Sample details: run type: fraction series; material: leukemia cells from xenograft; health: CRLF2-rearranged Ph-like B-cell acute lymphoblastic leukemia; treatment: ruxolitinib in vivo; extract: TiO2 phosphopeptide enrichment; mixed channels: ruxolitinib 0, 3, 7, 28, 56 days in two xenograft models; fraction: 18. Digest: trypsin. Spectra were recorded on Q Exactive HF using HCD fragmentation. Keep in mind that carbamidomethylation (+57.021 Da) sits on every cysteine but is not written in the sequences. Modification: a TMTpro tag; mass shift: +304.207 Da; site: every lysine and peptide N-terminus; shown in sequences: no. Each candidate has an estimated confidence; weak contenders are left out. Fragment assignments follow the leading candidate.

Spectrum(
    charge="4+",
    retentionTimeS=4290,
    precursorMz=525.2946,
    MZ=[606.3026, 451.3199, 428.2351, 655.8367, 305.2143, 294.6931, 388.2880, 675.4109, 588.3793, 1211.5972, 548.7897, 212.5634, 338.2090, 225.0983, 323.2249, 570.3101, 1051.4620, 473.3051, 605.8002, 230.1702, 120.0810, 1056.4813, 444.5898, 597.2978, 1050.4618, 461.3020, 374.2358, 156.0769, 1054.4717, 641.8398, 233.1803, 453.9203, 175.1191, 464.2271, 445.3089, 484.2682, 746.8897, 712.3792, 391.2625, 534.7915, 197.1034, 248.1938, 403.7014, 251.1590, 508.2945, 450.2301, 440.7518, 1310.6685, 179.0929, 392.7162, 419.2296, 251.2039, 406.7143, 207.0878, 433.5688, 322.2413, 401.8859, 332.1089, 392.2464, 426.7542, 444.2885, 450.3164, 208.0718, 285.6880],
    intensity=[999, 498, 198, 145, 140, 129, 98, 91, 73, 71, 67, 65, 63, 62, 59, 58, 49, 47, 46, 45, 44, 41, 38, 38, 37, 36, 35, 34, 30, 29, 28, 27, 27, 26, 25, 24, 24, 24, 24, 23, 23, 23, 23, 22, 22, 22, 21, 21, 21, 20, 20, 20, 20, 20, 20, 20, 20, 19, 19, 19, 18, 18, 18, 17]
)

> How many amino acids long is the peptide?
It has 13 residues.

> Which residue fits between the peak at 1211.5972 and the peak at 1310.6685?
Observed 99.0713, residue mass 99.0684, matched to valine (V).

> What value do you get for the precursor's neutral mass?
Multiplying (m/z − 1.00728) by 4 gives a neutral mass of 2097.149 Da.

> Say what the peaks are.
451.3199 [y1], 588.3793 [y2], 294.6931 [y2++], 675.4109 [y3], 338.2090 [y3++], 444.2885 [y5++], 440.7518 [b5++], 484.2682 [b6++], 548.7897 [b7++], 1211.5972 [b8], 606.3026 [b8++], 1310.6685 [b9], 655.8367 [b9++], 712.3792 [b10++], 597.2978 [b8-H2O++], 746.8897 [b11-H2O++], 197.1034 [internal-SH-CO], 207.0878 [internal-SH-H2O], 225.0983 [internal-SH], 332.1089 [internal-SED], 120.0810 [F immonium], 305.2143 [tag ion]

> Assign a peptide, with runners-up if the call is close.
RQGSFSEDVISHK, 99%

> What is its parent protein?
Microtubule-actin cross-linking factor 1, isoforms 1/2/3/4 (Macf1, Q9QXZ0), residues 3886 to 3898.